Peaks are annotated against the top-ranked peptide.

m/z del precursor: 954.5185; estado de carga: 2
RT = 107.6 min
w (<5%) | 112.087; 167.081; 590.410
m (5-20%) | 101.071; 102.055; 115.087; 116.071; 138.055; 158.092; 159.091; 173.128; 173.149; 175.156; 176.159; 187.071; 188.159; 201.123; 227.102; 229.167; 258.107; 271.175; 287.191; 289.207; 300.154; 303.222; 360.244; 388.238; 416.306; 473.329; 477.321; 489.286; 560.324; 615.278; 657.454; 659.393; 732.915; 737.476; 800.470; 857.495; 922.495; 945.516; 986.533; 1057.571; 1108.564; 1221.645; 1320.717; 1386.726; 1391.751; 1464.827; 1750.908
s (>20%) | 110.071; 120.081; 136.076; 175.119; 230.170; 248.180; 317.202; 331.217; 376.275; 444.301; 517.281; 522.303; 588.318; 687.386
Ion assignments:
230.170 → whole tag
522.303 → y4
588.318 → b4
175.119 → y1
687.386 → b5
120.081 → Imm-F
517.281 → b3
317.202 → b1
800.470 → b6
1108.564 → y10
1221.645 → y11
986.533 → b8
388.238 → b2
922.495 → y8
173.128 → int SL-CO
1057.571 → b9
945.516 → prec-H2O²⁺
289.207 → a1
1391.751 → y13
201.123 → int SL
1386.726 → b12
489.286 → a3
360.244 → a2
102.055 → Imm-E
1320.717 → y12
659.393 → a5
857.495 → b7
158.092 → y1-NH3
560.324 → a4
271.175 → y2-NH3
187.071 → int GE
300.154 → int EAV
258.107 → int GEA
112.087 → Imm-R-NH3
Putative IDs:
* (tmt)-SAEAVLGEALTDFSLR 99%
Modified residues: a TMT 6/10/11-plex tag on the N-terminus
Theoretical neutral mass: 1907.0203 Da
Share of listed intensity explained: 64%
Bond coverage: 11 of 15
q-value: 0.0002
Order not shown by the fragments: L10-D12, F13-L15

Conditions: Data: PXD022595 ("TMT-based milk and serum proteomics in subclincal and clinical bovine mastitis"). Species: Bos taurus. Naturally occurring bovine mastitis was studied by quantifying milk and serum proteome changes in healthy cows, cows with subclinical mastitis and cows with clinical mastitis. Samples from individual cows were TMT sixplex labelled together with a pooled internal standard and analysed by shotgun LC-MS/MS; these runs are the serum sets. Conditions of this sample: material: serum. Proteolytic enzyme: trypsin. Mass spectrometer: Q Exactive.